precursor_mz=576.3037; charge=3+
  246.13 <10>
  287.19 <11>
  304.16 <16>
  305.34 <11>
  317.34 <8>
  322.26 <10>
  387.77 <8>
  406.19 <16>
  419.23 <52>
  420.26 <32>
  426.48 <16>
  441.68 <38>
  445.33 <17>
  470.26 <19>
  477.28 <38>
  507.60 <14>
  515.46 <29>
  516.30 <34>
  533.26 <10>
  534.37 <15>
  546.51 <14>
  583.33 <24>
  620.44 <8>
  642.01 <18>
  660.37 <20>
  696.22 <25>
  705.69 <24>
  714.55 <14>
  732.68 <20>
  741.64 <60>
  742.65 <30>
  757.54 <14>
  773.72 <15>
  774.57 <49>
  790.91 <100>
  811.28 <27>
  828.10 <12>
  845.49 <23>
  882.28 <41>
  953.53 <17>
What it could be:
1. (ac)-LANEILDAANNTGAAVK (more likely than not)
Precursor neutral mass: 1725.889 Da
Peaks accounted for:
  246.13 <10> "y2"
  287.19 <11> "n/a"
  304.16 <16> "n/a"
  305.34 <11> "n/a"
  317.34 <8> "y3"
  322.26 <10> "n/a"
  387.77 <8> "y8^2+"
  406.19 <16> "n/a"
  419.23 <52> "n/a"
  420.26 <32> "n/a"
  426.48 <16> "n/a"
  441.68 <38> "b8^2+"
  445.33 <17> "y5"
  470.26 <19> "b4"
  477.28 <38> "b9^2+"
  507.60 <14> "n/a"
  515.46 <29> "n/a"
  516.30 <34> "y11^2+"
  533.26 <10> "n/a"
  534.37 <15> "b10^2+"
  546.51 <14> "n/a"
  583.33 <24> "b5"
  620.44 <8> "y13-H2O^2+"
  642.01 <18> "b12^2+"
  660.37 <20> "y7"
  696.22 <25> "n/a"
  705.69 <24> "n/a"
  714.55 <14> "n/a"
  732.68 <20> "n/a"
  741.64 <60> "b15^2+"
  742.65 <30> "n/a"
  757.54 <14> "n/a"
  773.72 <15> "n/a"
  774.57 <49> "y8"
  790.91 <100> "b16^2+"
  811.28 <27> "n/a"
  828.10 <12> "n/a"
  845.49 <23> "y9"
  882.28 <41> "n/a"
  953.53 <17> "b9"

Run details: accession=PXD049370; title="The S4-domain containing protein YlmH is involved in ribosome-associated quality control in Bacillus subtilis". Organism: Bacillus subtilis subsp. subtilis str. 168. The study looks for new ribosome rescue factors in Bacillus subtilis and identifies YlmH as a ribosome-associated quality control factor. Proteomics of anti-FLAG pull-downs (YlmH-FLAG, other tagged proteins and an untagged control) confirmed that YlmH co-purifies with 50S ribosomal subunit proteins. The sample: strain: 168; material: cells; medium: LB; extract: anti-FLAG affinity pull-down, in-gel tryptic digest. The digesting enzyme was trypsin. The data come from Q Exactive Plus. Fragment masses are of low resolution, good to about 0.5 m/z.